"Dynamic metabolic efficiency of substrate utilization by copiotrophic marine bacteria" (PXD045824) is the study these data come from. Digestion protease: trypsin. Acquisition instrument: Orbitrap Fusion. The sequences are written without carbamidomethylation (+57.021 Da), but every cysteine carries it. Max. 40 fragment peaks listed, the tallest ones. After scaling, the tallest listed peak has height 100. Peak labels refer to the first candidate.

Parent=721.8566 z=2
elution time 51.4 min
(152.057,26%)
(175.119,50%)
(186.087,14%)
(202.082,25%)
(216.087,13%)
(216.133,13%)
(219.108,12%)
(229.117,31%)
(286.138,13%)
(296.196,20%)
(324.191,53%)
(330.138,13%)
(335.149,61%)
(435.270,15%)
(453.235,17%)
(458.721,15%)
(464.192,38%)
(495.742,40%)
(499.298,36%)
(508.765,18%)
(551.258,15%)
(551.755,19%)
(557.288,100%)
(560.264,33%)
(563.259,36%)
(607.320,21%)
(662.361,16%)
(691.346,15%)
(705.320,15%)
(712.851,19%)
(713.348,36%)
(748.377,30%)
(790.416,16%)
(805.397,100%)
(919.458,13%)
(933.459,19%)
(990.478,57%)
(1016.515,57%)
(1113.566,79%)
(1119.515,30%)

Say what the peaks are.
175.119	y1 +R
335.149	y2 +C
464.192	y3 +E
563.259	y4 +V
748.377	y6 +GK
805.397	y7 +G
933.459	y8 +Q
990.478	y9 +G
495.742	y9++
1119.515	y10 +E
560.264	y10++
324.191	b3 +(-17.03)-QLV
453.235	b4 +E
458.721	y8-NH3++
551.258	y10-H2O++
551.755	y10-NH3++
296.196	a3
712.851	parent-H2O++
713.348	parent-NH3++
186.087	internal GQ
229.117	internal VE
286.138	internal VEG

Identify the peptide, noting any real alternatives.
(-17.03)-QLVEGQGGKVECR
Posterior probability: 99%
Probably mixed in: SNQPPEQYPLNR, 2+, precursor 721.85. Ions: b2 202.082, b3 330.138, y4 499.298, y5 662.361, y6 790.416, y7 919.458, y8 1016.515, y9 1113.566